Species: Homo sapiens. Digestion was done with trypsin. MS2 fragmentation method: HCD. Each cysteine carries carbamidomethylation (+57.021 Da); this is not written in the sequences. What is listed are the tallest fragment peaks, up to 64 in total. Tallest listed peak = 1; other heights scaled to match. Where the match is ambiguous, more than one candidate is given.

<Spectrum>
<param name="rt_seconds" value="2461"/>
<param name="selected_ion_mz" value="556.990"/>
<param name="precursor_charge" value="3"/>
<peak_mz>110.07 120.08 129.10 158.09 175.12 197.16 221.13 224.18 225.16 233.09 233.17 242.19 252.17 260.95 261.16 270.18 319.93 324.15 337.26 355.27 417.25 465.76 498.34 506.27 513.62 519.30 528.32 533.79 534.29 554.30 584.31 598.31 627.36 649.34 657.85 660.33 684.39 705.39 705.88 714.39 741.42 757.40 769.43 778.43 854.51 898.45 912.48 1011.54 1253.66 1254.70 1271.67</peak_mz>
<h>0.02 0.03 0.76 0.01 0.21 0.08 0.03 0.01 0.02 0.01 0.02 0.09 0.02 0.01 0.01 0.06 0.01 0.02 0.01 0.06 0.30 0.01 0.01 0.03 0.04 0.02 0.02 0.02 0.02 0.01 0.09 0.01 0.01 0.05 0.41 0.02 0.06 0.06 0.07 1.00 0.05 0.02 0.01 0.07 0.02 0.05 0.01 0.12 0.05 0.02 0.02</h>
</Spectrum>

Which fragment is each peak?
175.12 = y1 +R; 417.25 = y3 +LE; 660.33 = y5 +QD; 533.79 = y8²⁺ +HLR; 584.31 = y9²⁺ +T; 657.85 = y10²⁺ +F; 714.39 = y11²⁺ +L; 778.43 = y12²⁺ +K; 519.30 = y12³⁺; 242.19 = b2 +LK; 355.27 = b3 +L; 158.09 = y1-NH3; 912.48 = y7-NH3; 649.34 = y10-NH3²⁺; 705.39 = y11-H2O²⁺; 705.88 = y11-NH3²⁺; 769.43 = y12-H2O²⁺; 224.18 = b2-H2O; 225.16 = b2-NH3; 337.26 = b3-H2O; 233.17 = int(LF-CO); 261.16 = int(LF); 110.07 = imm H; 120.08 = imm F; 534.29 = y8²⁺ iso1

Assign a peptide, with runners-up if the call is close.
LKLFTHLRQDLER
Assignment confidence: near certain